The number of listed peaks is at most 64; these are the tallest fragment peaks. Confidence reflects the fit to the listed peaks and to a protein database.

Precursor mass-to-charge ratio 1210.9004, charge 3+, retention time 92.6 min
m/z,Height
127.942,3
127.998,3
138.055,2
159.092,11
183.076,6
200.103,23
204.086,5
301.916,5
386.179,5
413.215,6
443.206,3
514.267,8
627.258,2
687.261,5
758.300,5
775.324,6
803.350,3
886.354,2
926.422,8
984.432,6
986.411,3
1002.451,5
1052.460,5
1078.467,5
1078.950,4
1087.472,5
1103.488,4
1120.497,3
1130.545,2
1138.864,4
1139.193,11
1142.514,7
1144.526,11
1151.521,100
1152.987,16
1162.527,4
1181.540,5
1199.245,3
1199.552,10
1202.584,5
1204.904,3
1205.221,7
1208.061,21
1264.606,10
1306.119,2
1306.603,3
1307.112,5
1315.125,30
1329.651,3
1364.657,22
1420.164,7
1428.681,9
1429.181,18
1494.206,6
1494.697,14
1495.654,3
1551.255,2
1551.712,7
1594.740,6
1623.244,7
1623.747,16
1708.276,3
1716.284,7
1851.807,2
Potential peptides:
- AQWGSNMQVTLIPTHDSEVMREWYQETHEK (99%)
Modified residues: none; Monoisotopic mass: 3629.6668 Da; Mass error: +3.5 ppm; Matched intensity: 81%; Source protein: Microtubule-associated protein 1B (Map1b, P14873); Location: 2406-2435; Observed mass: 3629.679 Da; Order not shown by the fragments: A1-Q2, P13-T14, H15-D16, S17-E22, W23-Q25, H28-K30
Peak assignments: y3 at 413.215, y4 at 514.267, y8 at 1120.497, y14 at 1851.807, y14^2+ at 926.422, y16^2+ at 1052.460, y18^2+ at 1151.521, y19^2+ at 1208.061, y20^2+ at 1264.606, y21^2+ at 1315.125, y22^2+ at 1364.657, y23^2+ at 1428.681, y24^2+ at 1494.206, y25^2+ at 1551.255, y26^2+ at 1594.740, y27^2+ at 1623.244, y28^2+ at 1716.284, y28^3+ at 1144.526, b2 at 200.103, b3 at 386.179, b4 at 443.206, b7 at 775.324, b9 at 1002.451, b10 at 1103.488, b12 at 1329.651, b25^2+ at 1494.697, y18-H2O^2+ at 1142.514, y21-H2O^2+ at 1306.119, y21-NH3^2+ at 1306.603, y23-NH3^2+ at 1420.164, b2-NH3 at 183.076, b6-NH3 at 627.258, b7-NH3 at 758.300, b8-NH3 at 886.354, b9-H2O at 984.432, b11-NH3 at 1199.552, precursor-H2O^3+ at 1204.904, precursor-NH3^3+ at 1205.221, W immonium at 159.092, y21-NH3^2+ M+1 at 1307.112, y23^2+ M+1 at 1429.181, y27^2+ M+1 at 1623.747

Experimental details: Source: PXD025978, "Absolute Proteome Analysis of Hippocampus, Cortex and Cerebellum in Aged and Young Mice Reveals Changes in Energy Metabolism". Sample organism: Mus musculus. Recorded for this sample: strain: C57BL/10J; extract: SDS lysate, MED FASP LysC and trypsin digest. Proteolysis: trypsin. The mass spectrometer used was Q Exactive HF, with HCD as the fragmentation method.